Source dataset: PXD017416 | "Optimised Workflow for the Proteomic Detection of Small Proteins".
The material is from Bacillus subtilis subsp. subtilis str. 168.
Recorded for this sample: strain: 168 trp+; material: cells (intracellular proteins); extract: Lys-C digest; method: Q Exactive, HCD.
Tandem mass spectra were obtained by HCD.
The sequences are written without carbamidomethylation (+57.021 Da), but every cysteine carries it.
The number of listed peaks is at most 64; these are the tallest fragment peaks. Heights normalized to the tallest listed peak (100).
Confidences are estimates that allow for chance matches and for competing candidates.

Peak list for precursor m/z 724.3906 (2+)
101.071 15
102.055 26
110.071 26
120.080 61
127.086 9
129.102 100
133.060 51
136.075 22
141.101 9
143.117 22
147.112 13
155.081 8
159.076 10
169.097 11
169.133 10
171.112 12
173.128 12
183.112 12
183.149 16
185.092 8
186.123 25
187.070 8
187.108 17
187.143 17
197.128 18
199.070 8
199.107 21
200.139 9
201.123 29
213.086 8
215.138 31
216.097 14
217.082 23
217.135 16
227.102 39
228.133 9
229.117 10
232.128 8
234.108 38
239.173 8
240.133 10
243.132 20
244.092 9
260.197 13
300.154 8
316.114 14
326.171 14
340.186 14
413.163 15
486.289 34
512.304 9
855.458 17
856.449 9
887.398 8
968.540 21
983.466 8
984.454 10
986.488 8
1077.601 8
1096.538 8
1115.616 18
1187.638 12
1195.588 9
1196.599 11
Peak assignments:
133.06: y1
234.11: y2
855.46: b8
968.54: b9
1115.62: b10
216.10: y2-H2O
217.08: y2-NH3
101.07: imm(Q)
120.08: imm(F)
Putative peptide: KVQLVGDDLFVTN
Match probability: 0.85
Other contenders: none
Mods: none; Formula: C65H106N16O21; Mass error: -3.6 ppm; Explained intensity: 23%; Cleavages seen: 5 of 12; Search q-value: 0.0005; Protein match: Enolase (eno, P37869); Location: 308-320; Observed mass: 1446.767 Da; Peptide ends: one end was not made by the enzyme; Residues the ladder does not order: K1-D8